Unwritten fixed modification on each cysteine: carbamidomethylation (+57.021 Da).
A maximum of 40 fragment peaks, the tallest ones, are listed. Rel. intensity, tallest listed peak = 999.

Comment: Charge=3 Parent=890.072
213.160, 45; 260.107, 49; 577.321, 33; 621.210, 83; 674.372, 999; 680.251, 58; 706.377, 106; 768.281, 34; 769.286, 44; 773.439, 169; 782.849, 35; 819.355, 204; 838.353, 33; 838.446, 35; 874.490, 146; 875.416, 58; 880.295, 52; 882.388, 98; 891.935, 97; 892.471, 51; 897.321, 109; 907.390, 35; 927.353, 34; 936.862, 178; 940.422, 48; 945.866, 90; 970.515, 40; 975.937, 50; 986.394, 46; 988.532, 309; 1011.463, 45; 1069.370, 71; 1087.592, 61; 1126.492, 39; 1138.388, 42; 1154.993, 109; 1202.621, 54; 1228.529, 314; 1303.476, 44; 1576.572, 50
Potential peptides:
1. IVFGDDAATVDGDELDKGESEGLCR	90%
Elemental formula: C110H174N30O45S
Monoisotopic mass: 2667.1970 Da
Explained intensity: 22%
Cleavages seen: 8 of 24
Precursor neutral mass: 2667.194 Da
Labelled peaks: 213.160 [b(2)+], 782.849 [y(14)++], 819.355 [y(23)+++], 907.390 [y(8)+], 940.422 [y(17)++], 975.937 [y(18)++], 1011.463 [y(19)++], 1126.492 [y(21)++], 1154.993 [y(22)++], 1228.529 [y(23)++]

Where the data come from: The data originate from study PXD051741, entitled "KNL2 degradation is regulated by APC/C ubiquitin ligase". Sample species: Arabidopsis thaliana. The sample: extract: IgG bead affinity purification, in-gel tryptic digest. Enzymatic digestion was performed using trypsin. The experiment used maXis as its mass spectrometer.